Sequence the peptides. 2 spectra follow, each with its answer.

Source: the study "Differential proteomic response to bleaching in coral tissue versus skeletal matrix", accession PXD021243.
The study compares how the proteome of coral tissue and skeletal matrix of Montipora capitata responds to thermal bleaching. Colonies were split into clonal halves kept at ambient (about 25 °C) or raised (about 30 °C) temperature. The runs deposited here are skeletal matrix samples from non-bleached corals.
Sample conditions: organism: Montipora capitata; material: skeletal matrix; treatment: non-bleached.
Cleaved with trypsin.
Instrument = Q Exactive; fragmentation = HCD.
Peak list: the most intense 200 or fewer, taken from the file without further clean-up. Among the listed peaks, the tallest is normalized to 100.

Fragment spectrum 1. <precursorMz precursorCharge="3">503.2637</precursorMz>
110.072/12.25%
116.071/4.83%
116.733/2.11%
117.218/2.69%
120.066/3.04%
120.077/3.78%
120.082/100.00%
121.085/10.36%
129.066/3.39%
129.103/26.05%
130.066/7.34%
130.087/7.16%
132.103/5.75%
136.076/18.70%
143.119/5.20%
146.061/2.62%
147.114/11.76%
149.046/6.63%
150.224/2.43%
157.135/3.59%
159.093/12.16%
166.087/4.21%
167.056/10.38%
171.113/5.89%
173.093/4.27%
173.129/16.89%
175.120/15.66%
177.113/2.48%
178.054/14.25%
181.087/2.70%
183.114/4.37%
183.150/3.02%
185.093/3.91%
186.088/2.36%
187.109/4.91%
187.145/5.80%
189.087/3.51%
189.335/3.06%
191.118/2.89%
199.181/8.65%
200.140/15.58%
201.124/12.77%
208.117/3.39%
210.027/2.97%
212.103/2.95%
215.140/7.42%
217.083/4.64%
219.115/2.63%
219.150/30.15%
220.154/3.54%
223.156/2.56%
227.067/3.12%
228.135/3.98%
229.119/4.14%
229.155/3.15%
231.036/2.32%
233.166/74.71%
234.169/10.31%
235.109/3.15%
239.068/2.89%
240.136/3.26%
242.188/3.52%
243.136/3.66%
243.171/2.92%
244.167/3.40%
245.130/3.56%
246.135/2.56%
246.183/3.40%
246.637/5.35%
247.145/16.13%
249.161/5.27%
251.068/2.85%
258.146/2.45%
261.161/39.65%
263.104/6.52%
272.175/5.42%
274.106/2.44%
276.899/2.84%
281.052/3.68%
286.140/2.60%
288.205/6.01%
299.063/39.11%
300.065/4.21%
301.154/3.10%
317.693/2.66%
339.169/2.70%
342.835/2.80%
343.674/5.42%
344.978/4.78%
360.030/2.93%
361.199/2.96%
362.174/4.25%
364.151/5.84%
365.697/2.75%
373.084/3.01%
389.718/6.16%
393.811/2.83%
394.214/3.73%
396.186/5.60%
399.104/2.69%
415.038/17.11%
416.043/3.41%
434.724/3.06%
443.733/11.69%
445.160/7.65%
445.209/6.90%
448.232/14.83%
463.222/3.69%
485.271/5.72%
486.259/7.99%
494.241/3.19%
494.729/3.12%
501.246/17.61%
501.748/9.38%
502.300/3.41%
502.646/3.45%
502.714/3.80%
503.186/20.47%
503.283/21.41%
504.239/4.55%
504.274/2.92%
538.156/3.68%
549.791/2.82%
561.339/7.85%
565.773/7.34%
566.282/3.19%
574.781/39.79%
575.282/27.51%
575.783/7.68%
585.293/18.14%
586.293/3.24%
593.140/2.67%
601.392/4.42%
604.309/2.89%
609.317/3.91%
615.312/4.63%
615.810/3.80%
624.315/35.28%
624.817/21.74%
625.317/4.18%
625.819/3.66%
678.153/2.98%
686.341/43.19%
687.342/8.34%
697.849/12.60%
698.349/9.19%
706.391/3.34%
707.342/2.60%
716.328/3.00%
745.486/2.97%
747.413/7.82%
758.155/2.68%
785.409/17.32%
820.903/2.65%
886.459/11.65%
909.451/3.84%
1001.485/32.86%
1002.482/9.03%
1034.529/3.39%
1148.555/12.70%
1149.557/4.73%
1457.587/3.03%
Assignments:
m/z 110.072: imm. H
m/z 120.082: imm. F
m/z 121.085: imm. F M+1
m/z 159.093: imm. W
m/z 173.129: internal TV-CO
m/z 175.120: y1
m/z 183.114: internal TV-H2O
m/z 189.087: internal DT-CO
m/z 201.124: internal TV
m/z 217.083: internal DT
m/z 219.150: internal FV-CO
m/z 220.154: internal FV-CO M+1
m/z 233.166: a2
m/z 234.169: a2 M+1
m/z 235.109: internal FD-CO
m/z 247.145: internal FV
m/z 261.161: b2
m/z 263.104: internal FD
m/z 343.674: y5++
m/z 361.199: y2
m/z 362.174: internal VFD
m/z 364.151: internal FDT
m/z 394.214: internal FVF
m/z 434.724: y7-H2O++
m/z 443.733: y7++
m/z 448.232: y3
m/z 463.222: internal VFDT
m/z 501.246: y8++
m/z 501.748: y8++ M+1
m/z 565.773: y9-H2O++
m/z 574.781: y9++
m/z 575.282: y9++ M+1
m/z 575.783: y9++ M+2
m/z 585.293: y4
m/z 586.293: y4 M+1
m/z 615.312: y10-H2O++
m/z 615.810: y10-H2O++ M+1
m/z 624.315: y10++
m/z 624.817: y10++ M+1
m/z 625.317: y10++ M+2
m/z 625.819: y10++ M+3
m/z 686.341: y5
m/z 687.342: y5 M+1
m/z 697.849: y11++
m/z 698.349: y11++ M+1
m/z 785.409: y6
m/z 886.459: y7
m/z 1001.485: y8
m/z 1002.482: y8 M+1
m/z 1148.555: y9
m/z 1149.557: y9 M+1
Sequence: LFVFDTVTHSWR (0.99)
Mods: none
Precursor mass error: +4.8 ppm
Order not shown by the fragments: none

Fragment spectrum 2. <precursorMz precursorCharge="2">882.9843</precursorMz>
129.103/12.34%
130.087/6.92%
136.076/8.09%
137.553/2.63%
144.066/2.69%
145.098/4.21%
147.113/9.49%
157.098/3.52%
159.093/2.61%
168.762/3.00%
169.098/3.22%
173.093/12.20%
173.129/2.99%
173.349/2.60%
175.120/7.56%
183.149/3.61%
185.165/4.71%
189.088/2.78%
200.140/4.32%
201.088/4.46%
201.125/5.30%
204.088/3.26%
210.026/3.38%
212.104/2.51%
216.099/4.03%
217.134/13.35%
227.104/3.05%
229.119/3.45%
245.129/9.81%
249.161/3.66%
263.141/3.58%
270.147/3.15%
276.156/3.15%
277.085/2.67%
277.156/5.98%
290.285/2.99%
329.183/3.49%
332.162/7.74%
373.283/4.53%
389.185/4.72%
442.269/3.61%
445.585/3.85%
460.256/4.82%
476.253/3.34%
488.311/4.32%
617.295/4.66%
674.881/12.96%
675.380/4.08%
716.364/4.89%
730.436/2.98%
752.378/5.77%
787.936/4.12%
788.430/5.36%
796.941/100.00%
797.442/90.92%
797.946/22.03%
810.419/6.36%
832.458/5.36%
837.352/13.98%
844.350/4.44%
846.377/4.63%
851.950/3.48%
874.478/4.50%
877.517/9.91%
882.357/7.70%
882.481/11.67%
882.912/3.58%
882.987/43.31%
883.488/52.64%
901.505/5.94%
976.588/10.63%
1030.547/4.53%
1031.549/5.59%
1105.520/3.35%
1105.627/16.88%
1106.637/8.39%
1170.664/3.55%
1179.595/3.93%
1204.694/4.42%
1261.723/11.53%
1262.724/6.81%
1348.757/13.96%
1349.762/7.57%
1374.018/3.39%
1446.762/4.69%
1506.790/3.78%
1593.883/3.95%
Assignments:
m/z 129.103: y1-H2O
m/z 130.087: y1-NH3
m/z 145.098: a2
m/z 147.113: y1
m/z 157.098: internal GV
m/z 169.098: internal AP
m/z 173.093: b2
m/z 201.125: internal VE-CO
m/z 217.134: internal PF-CO
m/z 229.119: internal VE
m/z 245.129: internal PF
m/z 270.147: b3
m/z 332.162: internal PFS
m/z 373.283: y3
m/z 389.185: internal PFSG
m/z 488.311: y4
m/z 617.295: internal PFSGVE
m/z 674.881: y12++
m/z 675.380: y12++ M+1
m/z 787.936: y14-H2O++
m/z 788.430: y14-NH3++
m/z 796.941: y14++
m/z 797.442: y14++ M+1
m/z 797.946: y14++ M+2
m/z 832.458: y15++
m/z 874.478: prec-NH3++
m/z 877.517: y7
m/z 882.987: prec++
m/z 883.488: prec++ M+1
m/z 976.588: y8
m/z 1105.627: y9
m/z 1106.637: y9 M+1
m/z 1204.694: y10
m/z 1261.723: y11
m/z 1262.724: y11 M+1
m/z 1348.757: y12
m/z 1349.762: y12 M+1
Sequence: TAPFSGVEVFNKDLLK (0.99)
Mods: none
Precursor mass error: +4.7 ppm
Order not shown by the fragments: F10-K12